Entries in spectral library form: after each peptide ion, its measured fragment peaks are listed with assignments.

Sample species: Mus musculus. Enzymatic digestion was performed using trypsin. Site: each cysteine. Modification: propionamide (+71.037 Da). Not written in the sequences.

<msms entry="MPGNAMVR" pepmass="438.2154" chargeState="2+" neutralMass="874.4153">
<mz>101.071 102.055 104.017 104.053 106.049 110.071 114.055 120.081 127.087 129.102 130.032 130.087 136.075 147.058 147.076 147.112 155.081 158.092 173.128 175.119 181.097 183.112 192.068 201.105 201.123 204.135 209.325 223.155 224.040 229.079 229.119 251.150 269.125 274.188 279.975 304.160 314.170 332.994 349.998 364.181 364.232 367.968 372.694 373.141 373.195 405.211 414.713 476.263 500.238 515.260 516.254 517.248 533.266 534.266 534.342 590.308 591.309 599.818 608.810 630.300 647.330 744.380 745.382 762.379</mz>
<RelativeIntensity>54 85 72 1000 41 60 298 59 61 196 44 46 50 66 45 104 151 55 118 381 66 42 472 102 431 42 42 57 263 132 44 72 116 46 191 53 77 60 45 93 47 42 611 43 835 240 49 105 43 68 134 105 297 447 68 115 129 48 67 55 578 488 637 122</RelativeIntensity>
<assignment>"" "" "" "imm. M" "" "" "" "" "" "" "" "" "" "" "" "" "" "y(1)-NH3" "" "y(1)" "" "" "" "a(2)" "" "" "" "" "" "" "" "" "internal PGN" "y(2)" "" "" "" "" "" "y(7)-NH3(2+)" "" "" "y(7)(2+)" "" "" "" "" "y(4)" "" "" "" "" "" "" "" "y(5)" "" "" "" "y(6)-NH3" "y(6)" "y(7)" "" ""</assignment>
</msms>
Chance of being right: 99%

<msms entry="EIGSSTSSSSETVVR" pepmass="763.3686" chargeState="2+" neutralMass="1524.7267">
<mz>110.352 117.066 175.072 175.119 192.069 194.065 197.129 214.084 215.138 224.041 225.123 226.037 243.133 274.187 279.082 341.181 351.168 369.173 438.200 474.303 690.367 777.412 860.944 864.432 951.469 1052.507 1139.538 1283.601</mz>
<RelativeIntensity>82 122 91 113 1000 136 163 104 499 516 173 116 152 134 147 98 94 165 103 118 96 271 192 309 277 317 254 300</RelativeIntensity>
<assignment>"" "" "internal SS" "y(1)" "" "" "" "" "a(2)" "" "b(2)-H2O" "" "b(2)" "y(2)" "" "" "" "b(4)-H2O" "" "y(4)" "y(6)" "y(7)" "" "y(8)" "y(9)" "y(10)" "y(11)" "y(13)"</assignment>
</msms>
Chance of being right: 99%

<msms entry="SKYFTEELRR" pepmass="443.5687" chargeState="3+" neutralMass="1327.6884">
<mz>103.021 104.016 106.032 110.072 120.081 129.102 130.086 134.994 135.047 136.075 143.118 147.113 157.133 158.064 160.258 162.104 166.965 171.113 174.057 175.118 192.069 198.124 208.984 216.134 219.350 222.656 224.041 235.143 244.021 260.160 283.143 285.010 287.174 294.064 311.139 324.075 326.035 346.842 358.674 379.197 402.224 406.114 408.112 425.285 434.719 475.754 548.279 557.286 687.357 730.852 786.404 811.203 858.146 957.471</mz>
<RelativeIntensity>37 76 39 36 135 1000 45 42 50 198 38 131 45 34 27 27 72 44 62 206 86 29 60 119 26 39 39 26 37 46 116 148 37 103 50 90 271 28 34 38 68 139 41 43 40 220 28 554 29 32 46 27 36 38</RelativeIntensity>
<assignment>"" "" "" "" "imm. F" "" "" "" "" "imm. Y" "" "" "" "" "" "" "" "" "" "y(1)" "" "b(2)-H2O" "" "b(2)" "" "y(3)(2+)" "" "" "" "" "" "" "y(4)(2+)" "" "" "" "" "" "" "b(3)" "y(6)(2+)" "" "" "" "" "y(7)(2+)" "y(8)-H2O(2+)" "y(8)(2+)" "" "" "y(6)-NH3" "" "" ""</assignment>
</msms>
Chance of being right: 99%

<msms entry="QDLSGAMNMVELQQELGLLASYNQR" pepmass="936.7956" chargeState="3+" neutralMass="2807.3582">
<mz>198.659 207.950 209.408 257.124 258.107 318.971 353.178 357.172 417.219 428.212 447.835 499.246 555.238 572.267 580.283 667.318 738.351 739.343 769.104 798.398 837.879 851.429 931.360 964.516 1021.546 1022.537 1134.620 1176.502 1263.652 1289.574 1391.711</mz>
<RelativeIntensity>77 82 180 109 201 102 101 108 244 95 74 114 104 133 319 703 1000 276 97 120 111 671 127 175 659 251 133 194 157 108 132</RelativeIntensity>
<assignment>"" "" "" "internal QQ" "internal QE" "" "" "b(3)" "y(3)" "internal QELG" "" "internal ELQQ" "b(6)-NH3" "b(6)" "y(4)" "y(5)" "y(6)" "" "" "" "" "y(7)" "b(9)-NH3" "y(8)" "y(9)" "" "y(10)" "b(11)" "y(11)" "b(12)" "y(12)"</assignment>
</msms>
Chance of being right: 99%